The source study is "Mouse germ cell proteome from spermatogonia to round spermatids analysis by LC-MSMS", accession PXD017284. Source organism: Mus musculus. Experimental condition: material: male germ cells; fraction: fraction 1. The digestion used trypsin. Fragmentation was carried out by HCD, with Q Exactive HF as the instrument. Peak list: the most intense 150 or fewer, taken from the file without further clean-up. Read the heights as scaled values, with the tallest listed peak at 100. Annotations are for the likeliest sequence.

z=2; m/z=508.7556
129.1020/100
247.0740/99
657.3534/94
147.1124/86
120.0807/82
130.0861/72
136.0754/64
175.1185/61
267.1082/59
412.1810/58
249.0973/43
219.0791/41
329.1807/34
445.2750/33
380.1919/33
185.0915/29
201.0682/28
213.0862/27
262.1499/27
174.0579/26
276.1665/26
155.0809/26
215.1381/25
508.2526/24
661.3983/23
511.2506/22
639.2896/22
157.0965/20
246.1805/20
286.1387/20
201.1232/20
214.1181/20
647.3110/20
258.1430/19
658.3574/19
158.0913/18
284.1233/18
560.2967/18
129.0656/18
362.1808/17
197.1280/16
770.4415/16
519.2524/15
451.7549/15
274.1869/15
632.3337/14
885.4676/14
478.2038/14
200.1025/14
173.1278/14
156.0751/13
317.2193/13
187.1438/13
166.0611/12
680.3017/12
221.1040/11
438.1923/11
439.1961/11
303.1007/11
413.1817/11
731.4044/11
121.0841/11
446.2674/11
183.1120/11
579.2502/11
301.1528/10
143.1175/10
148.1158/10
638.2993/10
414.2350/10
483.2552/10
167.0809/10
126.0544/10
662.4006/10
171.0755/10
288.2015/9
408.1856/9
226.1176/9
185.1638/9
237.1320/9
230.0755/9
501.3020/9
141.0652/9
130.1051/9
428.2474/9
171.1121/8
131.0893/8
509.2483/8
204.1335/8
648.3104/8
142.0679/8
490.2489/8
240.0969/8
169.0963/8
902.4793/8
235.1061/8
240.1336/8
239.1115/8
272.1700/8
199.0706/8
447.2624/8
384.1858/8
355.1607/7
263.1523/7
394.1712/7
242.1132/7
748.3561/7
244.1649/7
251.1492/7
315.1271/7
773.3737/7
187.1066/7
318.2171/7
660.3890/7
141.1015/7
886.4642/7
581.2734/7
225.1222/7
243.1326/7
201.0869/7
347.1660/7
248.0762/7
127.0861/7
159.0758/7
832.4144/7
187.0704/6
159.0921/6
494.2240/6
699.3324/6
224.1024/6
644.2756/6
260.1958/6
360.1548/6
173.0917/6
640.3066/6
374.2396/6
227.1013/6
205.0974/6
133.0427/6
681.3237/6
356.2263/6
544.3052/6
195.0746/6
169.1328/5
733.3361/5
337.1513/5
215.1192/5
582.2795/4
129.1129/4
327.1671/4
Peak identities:
147.1124 y1 +K
246.1805 y2 +V
374.2396 y3 +Q
445.2750 y4 +A
560.2967 y5 +D
657.3534 y6 +P
329.1807 y6²⁺
770.4415 y7 +L
885.4676 y8 +D
247.0740 b2 +MD
360.1548 b3 +L
129.1020 y1-H2O
130.0861 y1-NH3
356.2263 y3-H2O
428.2474 y4-NH3
219.0791 a2
284.1233 PDA internal
315.1271 DAQ internal
412.1810 PDAQ internal
511.2506 PDAQV internal
130.1051 y1-H2O iso1
131.0893 y1-NH3 iso1
148.1158 y1 iso1
248.0762 b2 iso1
413.1817 PDAQ internal iso1
658.3574 y6 iso1
886.4642 y8 iso1
Suggested sequence: MDLPDAQVK
How sure: 0.99
Mods: none; Calculated mass: 1015.5008 Da; Explained intensity: 34%; Backbone bonds with an ion: 8 of 8; Species: Mus musculus; Measured neutral mass: 1015.497 Da